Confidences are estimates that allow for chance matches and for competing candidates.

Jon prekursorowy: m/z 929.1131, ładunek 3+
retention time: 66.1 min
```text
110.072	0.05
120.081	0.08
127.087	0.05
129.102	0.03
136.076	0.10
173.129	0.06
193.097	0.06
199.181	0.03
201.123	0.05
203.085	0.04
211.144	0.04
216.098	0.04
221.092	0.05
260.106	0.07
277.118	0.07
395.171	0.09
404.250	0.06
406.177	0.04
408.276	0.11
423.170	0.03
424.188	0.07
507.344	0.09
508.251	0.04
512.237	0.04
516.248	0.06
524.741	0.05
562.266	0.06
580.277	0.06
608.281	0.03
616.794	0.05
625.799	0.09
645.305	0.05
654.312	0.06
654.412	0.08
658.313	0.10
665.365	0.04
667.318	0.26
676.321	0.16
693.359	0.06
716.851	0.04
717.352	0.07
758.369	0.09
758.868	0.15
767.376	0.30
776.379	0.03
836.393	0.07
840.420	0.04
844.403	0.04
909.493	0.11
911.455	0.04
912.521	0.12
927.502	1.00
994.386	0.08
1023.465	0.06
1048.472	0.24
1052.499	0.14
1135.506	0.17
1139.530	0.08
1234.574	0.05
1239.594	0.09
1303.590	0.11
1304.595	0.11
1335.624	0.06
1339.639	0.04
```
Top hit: [+42.0106]-TNHIGHTGYLNTVTVSPDGSLC[+57.0215]ASGGK (confidence 0.90)
PTMs: acetylation on the N-terminus and carbamidomethylation on C22 | Calculated monoisotopic mass: 2784.3137 Da | Precursor error: +1.4 ppm | Share of listed intensity explained: 35% | Backbone bonds with an ion: 10 of 26 | Protein's organism: Homo sapiens
Fragment assignments: b14-H2O²⁺ 767.376 | b12-H2O²⁺ 667.318 | y11 1048.472 | y12 1135.506 | b12²⁺ 676.321 | imm(Y) 136.076 | b11²⁺ 625.799 | b3 395.171 | y9 836.393 | b13-H2O²⁺ isotope 717.352 | b9 1023.465 | y14 1335.624 | b11-H2O²⁺ 616.794 | y13 1234.574 | imm(H) 110.072 | y11²⁺ 524.741 | b9²⁺ 512.237 | b13-H2O²⁺ 716.851 | b4 508.251 | ASG internal 216.098 | b14²⁺ 776.379 | y1-H2O 129.102

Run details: Sample source (organism): Homo sapiens. Conditions of this sample: strain: SH-SY5Y; material: cells; genotype: tetracycline-inducible TrkA expression, induced; treatment: NGF, unstimulated control (SILAC mix); method: Q Exactive, triple SILAC labelling; extract: whole proteome, fractionated; silac time points: 0, 24, 48 h; fraction: F8. Cleaved with trypsin. Which fragmentation method? HCD.